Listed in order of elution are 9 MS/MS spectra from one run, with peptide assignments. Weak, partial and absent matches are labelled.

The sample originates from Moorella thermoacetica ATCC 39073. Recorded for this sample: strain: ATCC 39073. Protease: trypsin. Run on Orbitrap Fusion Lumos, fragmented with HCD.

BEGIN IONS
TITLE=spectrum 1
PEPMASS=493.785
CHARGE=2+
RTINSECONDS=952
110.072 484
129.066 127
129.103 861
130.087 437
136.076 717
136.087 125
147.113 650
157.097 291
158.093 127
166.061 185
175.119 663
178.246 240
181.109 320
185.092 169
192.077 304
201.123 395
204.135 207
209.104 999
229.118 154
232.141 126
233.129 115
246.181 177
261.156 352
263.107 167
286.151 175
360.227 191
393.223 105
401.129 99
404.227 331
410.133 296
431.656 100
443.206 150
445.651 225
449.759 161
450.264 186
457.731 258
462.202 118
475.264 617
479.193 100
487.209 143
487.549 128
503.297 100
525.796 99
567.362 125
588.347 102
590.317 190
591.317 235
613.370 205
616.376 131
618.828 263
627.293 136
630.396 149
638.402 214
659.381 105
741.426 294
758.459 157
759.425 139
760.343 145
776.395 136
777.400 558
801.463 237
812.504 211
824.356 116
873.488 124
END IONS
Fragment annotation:
y1 147.113
y2 246.181
y5 567.362
y6 638.402
y7 801.463
y8^2 449.759
b2 185.092
b6 627.293
y1-H2O 129.103
y1-NH3 130.087
a2 157.097
AHAI internal 393.223
YAHA internal 443.206
immonium H 110.072
immonium Y 136.076
y8^2+i 450.264
Top candidate: SPYAHAIVK selected as M+1
Chance of being right: 0.90
Other contenders: none found
Modified residues: none; Intensity explained: 32%; Bond coverage: 7 of 8; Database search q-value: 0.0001

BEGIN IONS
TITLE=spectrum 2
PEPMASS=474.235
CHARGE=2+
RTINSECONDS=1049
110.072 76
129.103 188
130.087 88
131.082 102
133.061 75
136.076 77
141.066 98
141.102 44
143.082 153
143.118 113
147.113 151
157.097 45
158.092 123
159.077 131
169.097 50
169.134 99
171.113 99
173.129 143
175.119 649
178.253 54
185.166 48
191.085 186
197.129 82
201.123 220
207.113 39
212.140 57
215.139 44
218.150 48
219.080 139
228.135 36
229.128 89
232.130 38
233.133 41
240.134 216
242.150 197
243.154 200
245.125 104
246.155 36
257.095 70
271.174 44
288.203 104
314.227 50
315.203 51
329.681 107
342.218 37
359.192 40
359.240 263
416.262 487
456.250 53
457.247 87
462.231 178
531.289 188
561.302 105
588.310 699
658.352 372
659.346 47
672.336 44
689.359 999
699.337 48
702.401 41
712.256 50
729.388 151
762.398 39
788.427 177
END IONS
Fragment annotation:
y1 175.119
y4 462.231
y5 561.302
y6 658.352
y6^2 329.681
y7 729.388
b2 219.080
y1-NH3 158.092
a2 191.085
Top candidate: SMAPVTADR
Chance of being right: 0.99
Other contenders: none found
Modified residues: none; Intensity explained: 23%; Bond coverage: 5 of 8; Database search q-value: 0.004

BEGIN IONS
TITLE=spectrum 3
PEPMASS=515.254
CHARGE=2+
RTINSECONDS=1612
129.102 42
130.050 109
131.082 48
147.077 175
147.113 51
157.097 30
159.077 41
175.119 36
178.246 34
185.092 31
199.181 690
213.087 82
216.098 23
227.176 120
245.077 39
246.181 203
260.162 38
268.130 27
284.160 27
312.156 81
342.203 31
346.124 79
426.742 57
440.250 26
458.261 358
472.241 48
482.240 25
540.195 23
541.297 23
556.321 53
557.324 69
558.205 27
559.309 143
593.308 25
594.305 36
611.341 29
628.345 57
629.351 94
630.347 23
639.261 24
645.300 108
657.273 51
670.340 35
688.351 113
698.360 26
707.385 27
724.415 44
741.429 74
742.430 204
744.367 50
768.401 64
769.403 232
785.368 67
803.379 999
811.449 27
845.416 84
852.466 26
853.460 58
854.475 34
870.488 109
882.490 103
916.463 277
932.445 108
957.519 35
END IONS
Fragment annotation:
y1 175.119
y4 482.240
y5 645.300
y6 744.367
y7 845.416
y8 932.445
b2 185.092
b3-H2O 268.130
a2 157.097
Top candidate: PSTVYSYGR
Chance of being right: 0.90
Other contenders: none found
Modified residues: none; Intensity explained: 8%; Bond coverage: 6 of 8; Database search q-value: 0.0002

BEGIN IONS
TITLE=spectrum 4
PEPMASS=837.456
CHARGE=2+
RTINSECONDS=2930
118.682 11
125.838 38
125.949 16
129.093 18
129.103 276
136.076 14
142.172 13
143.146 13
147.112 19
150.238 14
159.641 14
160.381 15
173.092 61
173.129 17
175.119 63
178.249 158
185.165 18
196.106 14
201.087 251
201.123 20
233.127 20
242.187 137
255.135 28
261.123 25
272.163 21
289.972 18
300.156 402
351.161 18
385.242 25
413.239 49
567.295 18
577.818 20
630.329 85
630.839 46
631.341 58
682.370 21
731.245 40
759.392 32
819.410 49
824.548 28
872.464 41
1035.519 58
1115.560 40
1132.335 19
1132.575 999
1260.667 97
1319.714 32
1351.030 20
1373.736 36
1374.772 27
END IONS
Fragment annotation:
y1 175.119
y6 630.329
y8 872.464
y9 1035.519
y10 1132.575
y11 1260.667
y11^2 630.839
y12 1373.736
b2 201.087
b3 300.156
b4 413.239
y10-NH3 1115.560
a2 173.092
a3 272.163
a4 385.242
PY-CO internal 233.127
LK internal 242.187
PY internal 261.123
immonium Y 136.076
y11^2+i 631.341
Top candidate: AEVLKPYLEGGNLNR selected as M+1
Chance of being right: 0.99
Other contenders: none found
Modified residues: none; Intensity explained: 71%; Bond coverage: 8 of 14; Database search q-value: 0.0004

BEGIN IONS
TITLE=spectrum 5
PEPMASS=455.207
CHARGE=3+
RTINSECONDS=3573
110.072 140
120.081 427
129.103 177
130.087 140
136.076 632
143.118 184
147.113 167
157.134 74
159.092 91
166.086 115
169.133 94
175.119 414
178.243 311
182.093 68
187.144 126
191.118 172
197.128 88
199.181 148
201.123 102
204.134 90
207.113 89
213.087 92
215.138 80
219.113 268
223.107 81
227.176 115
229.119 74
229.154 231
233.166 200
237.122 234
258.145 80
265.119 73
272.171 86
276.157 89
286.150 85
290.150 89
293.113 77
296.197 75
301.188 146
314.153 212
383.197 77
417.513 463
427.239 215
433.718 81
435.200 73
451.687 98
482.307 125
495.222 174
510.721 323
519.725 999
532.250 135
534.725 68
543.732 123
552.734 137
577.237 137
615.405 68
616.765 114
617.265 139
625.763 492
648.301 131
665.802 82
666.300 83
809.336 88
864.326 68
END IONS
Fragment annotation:
y1 175.119
y8^2 519.725
y9^2 577.237
y10^2 625.763
y10^3 417.513
y2-H2O 286.150
y8-H2O^2 510.721
y10-H2O^2 616.765
y10-H2O^2+i 617.265
Top candidate: LPDPVEEEIER and a calcium ion in place of two protons (+37.947 Da), position not fixed by the fragments
Chance of being right: 0.40
Other contenders: none found

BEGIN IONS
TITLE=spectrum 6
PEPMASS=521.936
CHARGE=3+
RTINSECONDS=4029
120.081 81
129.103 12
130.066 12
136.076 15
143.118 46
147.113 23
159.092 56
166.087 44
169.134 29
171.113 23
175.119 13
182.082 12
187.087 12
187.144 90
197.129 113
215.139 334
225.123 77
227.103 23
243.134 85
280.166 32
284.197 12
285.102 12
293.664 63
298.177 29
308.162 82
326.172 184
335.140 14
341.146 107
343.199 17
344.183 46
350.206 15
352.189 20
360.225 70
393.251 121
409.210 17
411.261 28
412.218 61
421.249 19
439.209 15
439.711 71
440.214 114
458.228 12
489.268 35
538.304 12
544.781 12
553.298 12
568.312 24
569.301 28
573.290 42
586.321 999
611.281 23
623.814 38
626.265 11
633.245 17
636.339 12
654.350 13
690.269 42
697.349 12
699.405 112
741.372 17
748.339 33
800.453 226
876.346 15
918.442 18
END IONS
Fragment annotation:
y1 175.119
y5 611.281
y6 748.339
y8 918.442
y10^2 544.781
y11^2 573.290
y12^2 623.814
y13^2 697.349
b2 171.113
a2 143.118
immonium F 120.081
immonium Y 136.076
Top candidate: GLFTGGLGIHYGSER
Chance of being right: 0.90
Other contenders: none found
Modified residues: none; Intensity explained: 9%; Bond coverage: 8 of 14; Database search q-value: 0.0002

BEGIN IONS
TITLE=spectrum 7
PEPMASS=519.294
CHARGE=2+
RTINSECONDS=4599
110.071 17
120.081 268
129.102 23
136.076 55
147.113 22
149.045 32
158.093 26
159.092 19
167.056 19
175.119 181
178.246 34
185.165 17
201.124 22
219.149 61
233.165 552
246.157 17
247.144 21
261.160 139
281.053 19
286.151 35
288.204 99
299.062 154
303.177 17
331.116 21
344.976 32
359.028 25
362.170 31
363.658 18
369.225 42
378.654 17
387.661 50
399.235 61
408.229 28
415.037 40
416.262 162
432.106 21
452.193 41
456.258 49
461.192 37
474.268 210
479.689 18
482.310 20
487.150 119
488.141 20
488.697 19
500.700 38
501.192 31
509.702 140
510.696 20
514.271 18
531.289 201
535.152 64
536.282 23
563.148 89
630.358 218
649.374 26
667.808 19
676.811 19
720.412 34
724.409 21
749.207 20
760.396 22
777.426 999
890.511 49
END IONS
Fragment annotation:
y1 175.119
y2 303.177
y3 416.262
y4 531.289
y5 630.358
y6 777.426
y7 890.511
b2 261.160
b3 408.229
y1-NH3 158.093
y2-NH3 286.151
y3-NH3 399.235
y6-NH3 760.396
a2 233.165
FV-CO internal 219.149
FV internal 247.144
FVD internal 362.170
immonium F 120.081
Top candidate: FIFVDIQR
Chance of being right: 0.99
Other contenders: none found
Modified residues: none; Intensity explained: 62%; Bond coverage: 7 of 7; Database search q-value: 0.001

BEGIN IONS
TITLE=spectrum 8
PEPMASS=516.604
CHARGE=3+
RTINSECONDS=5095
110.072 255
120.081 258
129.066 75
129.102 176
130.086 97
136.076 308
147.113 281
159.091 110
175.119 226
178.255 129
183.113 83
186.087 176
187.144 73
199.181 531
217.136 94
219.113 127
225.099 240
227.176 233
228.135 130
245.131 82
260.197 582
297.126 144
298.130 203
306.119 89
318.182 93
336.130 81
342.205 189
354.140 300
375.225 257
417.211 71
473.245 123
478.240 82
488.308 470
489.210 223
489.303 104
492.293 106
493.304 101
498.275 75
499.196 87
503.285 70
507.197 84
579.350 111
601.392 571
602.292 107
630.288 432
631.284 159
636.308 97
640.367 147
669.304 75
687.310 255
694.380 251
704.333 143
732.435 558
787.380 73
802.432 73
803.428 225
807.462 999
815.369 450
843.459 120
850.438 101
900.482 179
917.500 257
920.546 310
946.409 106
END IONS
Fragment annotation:
y1 147.113
y2 260.197
y3 375.225
y4 488.308
y5 601.392
y6 732.435
b2 225.099
b3 354.140
b5 630.288
b6 687.310
b7 815.369
b8 946.409
y1-H2O 129.102
y1-NH3 130.086
y7-NH3 843.459
y8-NH3 900.482
b3-H2O 336.130
b4-H2O 499.196
b6-H2O 669.304
a5 602.292
GQ internal 186.087
LL-CO internal 199.181
ML-CO internal 217.136
LL internal 227.176
ML internal 245.131
LLD internal 342.205
MLLD internal 473.245
immonium H 110.072
immonium Y 136.076
Top candidate: HSEYLGQMLLDLK selected as M+1
Chance of being right: 0.99
Other contenders: none found
Modified residues: none; Intensity explained: 57%; Bond coverage: 10 of 12; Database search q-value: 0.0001

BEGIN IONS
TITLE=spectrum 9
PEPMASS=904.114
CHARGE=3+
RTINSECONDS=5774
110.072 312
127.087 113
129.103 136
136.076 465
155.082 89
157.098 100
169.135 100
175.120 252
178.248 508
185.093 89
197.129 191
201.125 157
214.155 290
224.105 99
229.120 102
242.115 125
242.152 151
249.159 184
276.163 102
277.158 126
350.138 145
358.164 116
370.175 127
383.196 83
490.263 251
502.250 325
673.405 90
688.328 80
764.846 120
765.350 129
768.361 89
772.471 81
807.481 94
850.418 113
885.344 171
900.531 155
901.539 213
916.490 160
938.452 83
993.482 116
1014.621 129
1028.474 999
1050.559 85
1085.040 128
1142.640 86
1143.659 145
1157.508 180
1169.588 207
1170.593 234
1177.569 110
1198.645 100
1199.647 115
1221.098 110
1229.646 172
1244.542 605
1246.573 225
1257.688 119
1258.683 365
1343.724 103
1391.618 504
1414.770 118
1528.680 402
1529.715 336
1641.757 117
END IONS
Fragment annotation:
y1 175.120
y4 490.263
y6 768.361
y8 1028.474
y9 1157.508
y10 1244.542
y11 1391.618
y12 1528.680
y12^2 764.846
y13 1641.757
y18^2 1085.040
y20^2 1177.569
y21^2 1221.098
b11-NH3 1050.559
GPS-H2O internal 224.105
GPS internal 242.115
PSGQ internal 370.175
immonium H 110.072
immonium Y 136.076
y12^2+i 765.350
Top candidate: IGPSGQLALETIHFSEPYYDEVSR selected as M+2
Chance of being right: 0.99
Other contenders: none found
Modified residues: none; Intensity explained: 43%; Bond coverage: 12 of 23; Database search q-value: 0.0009